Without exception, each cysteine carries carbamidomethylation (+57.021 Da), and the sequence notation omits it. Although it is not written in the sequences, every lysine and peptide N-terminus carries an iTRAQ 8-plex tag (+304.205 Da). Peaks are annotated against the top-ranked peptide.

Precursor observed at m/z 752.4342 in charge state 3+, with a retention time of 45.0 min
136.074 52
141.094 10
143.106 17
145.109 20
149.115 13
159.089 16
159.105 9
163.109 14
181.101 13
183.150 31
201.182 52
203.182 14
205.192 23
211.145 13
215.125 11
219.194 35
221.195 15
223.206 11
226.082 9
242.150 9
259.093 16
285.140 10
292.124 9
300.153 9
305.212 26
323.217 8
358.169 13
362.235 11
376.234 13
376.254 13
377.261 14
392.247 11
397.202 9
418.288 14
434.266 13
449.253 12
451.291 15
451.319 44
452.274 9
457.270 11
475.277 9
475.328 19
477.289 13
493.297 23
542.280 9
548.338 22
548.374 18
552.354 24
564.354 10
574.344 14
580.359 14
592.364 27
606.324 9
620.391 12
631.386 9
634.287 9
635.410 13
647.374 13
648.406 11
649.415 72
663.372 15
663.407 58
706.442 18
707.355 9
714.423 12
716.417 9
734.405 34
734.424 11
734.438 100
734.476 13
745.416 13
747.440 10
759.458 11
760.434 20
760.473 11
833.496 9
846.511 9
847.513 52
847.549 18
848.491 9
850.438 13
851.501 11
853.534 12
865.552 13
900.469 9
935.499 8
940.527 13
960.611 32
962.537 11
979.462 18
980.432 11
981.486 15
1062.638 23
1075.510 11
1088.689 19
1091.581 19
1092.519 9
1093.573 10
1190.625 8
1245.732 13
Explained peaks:
mz,ion
451.319,y1 +K
649.415,y3 +PT
940.527,y5 +YQ
392.247,b1 +S
493.297,b2 +T
592.364,b3 +V
663.407,b4 +A
734.438,b5 +A
847.513,b6 +L
960.611,b7 +L
759.458,y4-H2O
475.277,b2-H2O
574.344,b3-H2O
716.417,b5-H2O
635.410,a4
706.442,a5
242.150,internal VAA
136.074,Y immonium
305.212,tag ion
Putative peptide: STVAALLQNLYQPTK (0.90)
Formula: C88[13C]14H171N25[15N]2O29
Error: -15.0 ppm
Matched intensity: 34%
Cleavages seen: 10 of 14

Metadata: In terms of species, the sample is from Felis catus. Conditions of this sample: time: 7 days post-infection. The peptides come from proteins digested with trypsin. The experiment used TripleTOF 5600 as its mass spectrometer.